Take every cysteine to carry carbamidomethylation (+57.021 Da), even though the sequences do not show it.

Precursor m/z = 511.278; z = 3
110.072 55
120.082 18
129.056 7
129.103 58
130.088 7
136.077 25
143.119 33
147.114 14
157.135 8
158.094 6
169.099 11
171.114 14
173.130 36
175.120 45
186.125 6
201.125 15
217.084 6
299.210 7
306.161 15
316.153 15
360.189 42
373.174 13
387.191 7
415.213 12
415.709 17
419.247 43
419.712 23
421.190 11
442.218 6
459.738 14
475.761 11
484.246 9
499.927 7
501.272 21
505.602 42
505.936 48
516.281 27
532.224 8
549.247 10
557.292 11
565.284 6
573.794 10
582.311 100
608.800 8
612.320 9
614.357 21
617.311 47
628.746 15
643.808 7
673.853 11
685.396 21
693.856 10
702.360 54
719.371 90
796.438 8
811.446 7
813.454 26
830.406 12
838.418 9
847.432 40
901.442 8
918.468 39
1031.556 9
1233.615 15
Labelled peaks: 175.120 is y1+ +R, 306.161 is y2+ +M, 419.247 is y3+ +L, 582.311 is y4+ +Y, 719.371 is y5+ +H, 360.189 is y5++, 847.432 is y6+ +Q, 918.468 is y7+ +A, 459.738 is y7++, 1031.556 is y8+ +L, 516.281 is y8++, 573.794 is y9++ +D, 1233.615 is y10+ +S, 617.311 is y10++, 673.853 is y11++ +I, 702.360 is y12++ +G, 186.125 is b2+ +KG, 299.210 is b3+ +I, 501.272 is b5+ +SD, 614.357 is b6+ +L, 685.396 is b7+ +A, 813.454 is b8+ +Q, 475.761 is b9++ +H, 557.292 is b10++ +Y, 158.094 is y1-NH3+, 565.284 is y4-NH3+, 830.406 is y6-NH3+, 415.709 is y6-NH3++, 901.442 is y7-NH3+, 608.800 is y10-NH3++, 693.856 is y12-NH3++, 169.099 is b2-NH3+, 484.246 is b5-NH3+, 505.602 is precursor-NH3+++, 143.119 is internal GI-CO, 171.114 is internal GI, 173.130 is internal IS-CO, 201.125 is internal IS, 316.153 is internal ISD, 373.174 is internal GISD, 387.191 is internal SDLA, 110.072 is imm H, 136.077 is imm Y, 505.936 is precursor-NH3+++ 13C
Putative peptide: KGISDLAQHYLMR
Certainty: 0.99
Modified residues: none
Theoretical neutral mass: 1530.7977 Da
Backbone bonds with an ion: 12 of 12
Protein: T-complex protein 1 subunit gamma (CCT3, P49368)
Position in protein: 294-306
Taxon: Homo sapiens
Neutral mass: 1530.812 Da
Stretches of unproven order: none

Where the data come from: The analysed material came from Homo sapiens. Fragmentation used: HCD.